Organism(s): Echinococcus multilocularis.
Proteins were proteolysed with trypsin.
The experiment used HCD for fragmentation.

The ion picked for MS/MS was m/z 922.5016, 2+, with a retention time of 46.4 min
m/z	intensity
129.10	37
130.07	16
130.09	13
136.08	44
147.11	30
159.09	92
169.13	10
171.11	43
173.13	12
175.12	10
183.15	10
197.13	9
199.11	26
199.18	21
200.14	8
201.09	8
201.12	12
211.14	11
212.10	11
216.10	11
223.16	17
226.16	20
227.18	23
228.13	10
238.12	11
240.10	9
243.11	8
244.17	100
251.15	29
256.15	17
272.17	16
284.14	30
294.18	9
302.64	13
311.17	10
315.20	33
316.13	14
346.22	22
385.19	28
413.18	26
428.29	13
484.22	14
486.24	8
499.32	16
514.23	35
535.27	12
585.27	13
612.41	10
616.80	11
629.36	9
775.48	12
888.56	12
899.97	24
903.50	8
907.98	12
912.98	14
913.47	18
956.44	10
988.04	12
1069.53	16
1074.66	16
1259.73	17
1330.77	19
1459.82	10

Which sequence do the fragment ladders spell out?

The neutral mass of the precursor (m/z 922.5016, 2+) is 1842.989 Da.

y series (read from the C-terminus; start 19.018, water plus a proton):
y1 147.11: +128.09 = K
y2 244.17: +97.06 = P
y3 315.20: +71.03 = A
y4 428.29: +113.09 = L/I
y5 499.32: +71.03 = A
y6 612.41: +113.09 = L/I
y7 775.48: +163.07 = Y
y8 888.56: +113.08 = L/I
y10 1074.66: +186.10 = a mass that would fit S + V
y12 1259.73: +185.07 = a mass that would fit A + N, or G + Q
y13 1330.77: +71.04 = A
y14 1459.82: +129.05 = E
From the end of the y ladder to the whole peptide (MH+): 384.18 = a gap (residues unknown)

b series, N-terminal residue first, counted from a proton (1.007):
b2 199.11: +198.10 = a mass that would fit P + T
b3 385.19: +186.08 = W
b4 514.23: +129.04 = E
b5 585.27: +71.04 = A
b 956.44: +371.17 = a gap (residues unknown)
b 1069.53: +113.09 = L/I

These singly charged ions give only part of the sequence: <198.10>WEA<185.07><186.10>LYLALAPK. L = Leu or Ile.

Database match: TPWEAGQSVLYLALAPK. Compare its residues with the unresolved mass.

198.10 Da is TP, whose residues add up to 198.100.
185.07 Da is GQ, whose residues add up to 185.080.
186.10 Da is SV, whose residues add up to 186.100.
Calculated mass 1842.988 Da; observed 1842.989 Da.

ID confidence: 99%
Assignments: 129.10 -> y1-H2O, 130.09 -> y1-NH3, 136.08 -> Imm-Y, 147.11 -> y1, 159.09 -> Imm-W, 171.11 -> a2, 199.11 -> b2, 201.09 -> internal-EA, 226.16 -> y2-H2O, 244.17 -> y2, 256.15 -> internal-PW-CO, 284.14 -> internal-PW, 315.20 -> y3, 316.13 -> internal-WE, 385.19 -> b3, 413.18 -> internal-PWE, 428.29 -> y4, 484.22 -> internal-PWEA, 486.24 -> a4, 499.32 -> y5, 514.23 -> b4, 585.27 -> b5, 612.41 -> y6, 775.48 -> y7, 888.56 -> y8, 956.44 -> b9, 1069.53 -> b10, 1074.66 -> y10, 1259.73 -> y12, 1330.77 -> y13, 1459.82 -> y14